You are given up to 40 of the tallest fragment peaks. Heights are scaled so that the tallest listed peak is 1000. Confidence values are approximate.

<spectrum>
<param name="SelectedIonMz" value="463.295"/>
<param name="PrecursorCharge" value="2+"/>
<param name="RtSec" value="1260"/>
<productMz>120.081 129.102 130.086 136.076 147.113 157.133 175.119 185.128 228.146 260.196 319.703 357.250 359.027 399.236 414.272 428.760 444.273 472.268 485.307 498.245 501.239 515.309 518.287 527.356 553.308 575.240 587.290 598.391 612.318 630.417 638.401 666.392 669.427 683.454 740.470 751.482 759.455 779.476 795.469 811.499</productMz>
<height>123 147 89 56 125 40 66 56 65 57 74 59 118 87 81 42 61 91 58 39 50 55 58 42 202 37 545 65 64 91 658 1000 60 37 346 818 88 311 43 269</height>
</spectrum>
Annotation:
666.39  b6
751.48  a7
638.40  a6
779.48  b7
129.10  y1-H2O
147.11  y1
130.09  y1-NH3
399.24  b3
414.27  y4
260.20  y2
527.36  y5
683.45  y6
Rank 1: (ac)-SLRLPGLK
Probability: 99%
Lower-ranked matches: none
Mods: acetylation on the N-terminus
Formula: C42H76N12O11
Monoisotopic mass: 924.5757 Da
Share of listed intensity explained: 54%
Backbone bonds with an ion: 5 of 7
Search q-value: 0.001
Source protein: Uncharacterized protein (PPAR00522_LOCUS3795, A0A7S0URV6)
Location: 2-9

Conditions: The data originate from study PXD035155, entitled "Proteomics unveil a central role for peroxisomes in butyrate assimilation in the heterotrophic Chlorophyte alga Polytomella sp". This sample is of Polytomella sp. SAG 198.80 origin. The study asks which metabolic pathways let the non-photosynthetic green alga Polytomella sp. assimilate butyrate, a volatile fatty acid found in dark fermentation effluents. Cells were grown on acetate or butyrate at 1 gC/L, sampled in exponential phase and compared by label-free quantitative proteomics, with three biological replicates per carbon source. Conditions of this sample: strain: SAG 198.80; material: cells; medium: HBP medium with butyrate (1 gC/L); time: exponential growth phase. The digesting enzyme was trypsin. The mass spectrometer was Q Exactive HF.